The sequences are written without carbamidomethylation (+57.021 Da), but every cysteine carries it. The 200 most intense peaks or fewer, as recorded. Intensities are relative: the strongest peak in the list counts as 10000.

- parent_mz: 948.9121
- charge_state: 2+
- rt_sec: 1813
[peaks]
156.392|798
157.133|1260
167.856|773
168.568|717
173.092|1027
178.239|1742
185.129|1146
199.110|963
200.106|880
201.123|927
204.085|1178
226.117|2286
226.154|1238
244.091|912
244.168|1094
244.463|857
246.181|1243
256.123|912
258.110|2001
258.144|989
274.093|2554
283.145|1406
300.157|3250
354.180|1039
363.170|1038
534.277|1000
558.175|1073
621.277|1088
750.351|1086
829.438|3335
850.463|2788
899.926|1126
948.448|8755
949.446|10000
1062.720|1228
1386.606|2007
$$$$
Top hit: ALDIDS[Phospho]DEEPEAKEQK (prob. 90%)
PTMs: phosphorylation on S6
Theoretical neutral mass: 1895.8037 Da
Error: +3.1 ppm
Share of listed intensity explained: 22%
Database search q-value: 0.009
Residues the ladder does not order: A1-L2, I4-E9, P10-K16
Annotation: 157.13 a2, 185.13 b2, 258.14 y2-NH3, 300.16 b3, 750.35 y13-H3PO4(2+), 829.44 y7, 899.93 prec-H3PO4(2+), 1386.61 y12-H3PO4

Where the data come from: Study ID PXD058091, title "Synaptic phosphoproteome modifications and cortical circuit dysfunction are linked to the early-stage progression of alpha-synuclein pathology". The sample under study is from Mus musculus. The sample: strain: C57; material: sensorimotor cortex homogenate; treatment: alpha-synuclein preformed fibrils; time: 3 months post-injection; extract: phosphopeptide enrichment (PolyMAC). Protein digestion was performed with trypsin. MS/MS on Orbitrap Fusion Lumos, fragmentation by HCD.